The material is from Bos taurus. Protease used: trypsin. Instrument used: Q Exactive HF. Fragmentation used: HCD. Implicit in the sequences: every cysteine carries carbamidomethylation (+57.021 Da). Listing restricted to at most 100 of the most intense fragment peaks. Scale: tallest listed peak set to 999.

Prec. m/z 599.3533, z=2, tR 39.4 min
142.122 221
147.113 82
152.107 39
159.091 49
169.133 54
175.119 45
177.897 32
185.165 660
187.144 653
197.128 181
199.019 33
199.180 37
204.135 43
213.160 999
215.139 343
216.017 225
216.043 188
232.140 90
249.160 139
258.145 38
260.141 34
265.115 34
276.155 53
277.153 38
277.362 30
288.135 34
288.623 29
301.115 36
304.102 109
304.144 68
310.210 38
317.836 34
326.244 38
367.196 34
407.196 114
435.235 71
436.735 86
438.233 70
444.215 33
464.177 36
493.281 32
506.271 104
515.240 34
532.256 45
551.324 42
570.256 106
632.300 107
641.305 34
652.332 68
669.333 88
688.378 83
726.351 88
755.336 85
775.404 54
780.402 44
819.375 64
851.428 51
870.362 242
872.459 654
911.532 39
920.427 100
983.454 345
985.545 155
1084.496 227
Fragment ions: 147.113 = y1, 204.135 = y2, 367.196 = y3, 438.233 = y4, 551.324 = y5, 688.378 = y6, 775.404 = y7, 872.459 = y8, 436.735 = y8++, 985.545 = y9, 493.281 = y9++, 213.160 = b2, 326.244 = b3, 185.165 = a2, 435.235 = int. IPSH, 506.271 = int. PSHLA, 669.333 = int. PSHLAY
Best hit: VIIPSHLAYGK (0.99)
Modified residues: none
Elemental formula: C57H92N14O14
Precursor mass error: +0.3 ppm
Explained intensity: 41%
Cleavages seen: 9 of 10
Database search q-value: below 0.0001
Protein: Peptidyl-prolyl cis-trans isomerase FKBP11 (FKBP11, Q2YDL5)
Protein positions: 113-123
Residues whose order the peaks leave open: V1-I2